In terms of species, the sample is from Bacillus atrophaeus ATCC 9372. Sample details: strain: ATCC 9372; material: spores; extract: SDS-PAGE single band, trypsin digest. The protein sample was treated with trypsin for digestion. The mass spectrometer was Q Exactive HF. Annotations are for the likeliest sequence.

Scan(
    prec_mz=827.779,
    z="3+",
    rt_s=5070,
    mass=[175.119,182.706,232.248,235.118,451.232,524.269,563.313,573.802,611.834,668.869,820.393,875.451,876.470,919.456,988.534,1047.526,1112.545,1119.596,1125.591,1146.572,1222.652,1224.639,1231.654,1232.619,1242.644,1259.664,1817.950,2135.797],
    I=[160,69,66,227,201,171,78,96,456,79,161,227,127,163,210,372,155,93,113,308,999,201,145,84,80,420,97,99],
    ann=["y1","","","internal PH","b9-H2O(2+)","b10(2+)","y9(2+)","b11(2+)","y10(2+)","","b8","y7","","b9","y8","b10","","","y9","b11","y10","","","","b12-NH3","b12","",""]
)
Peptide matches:
  RGDYLGGTVQVIPHITNELKDR, 0.90
Modified residues: none
Molecular formula: C108H177N33O34
Calculated mass: 2480.3136 Da
Backbone bonds with an ion: 9 of 21
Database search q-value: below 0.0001
Neutral mass: 2480.315 Da
Stretches of unproven order: R1-T8, T16-D21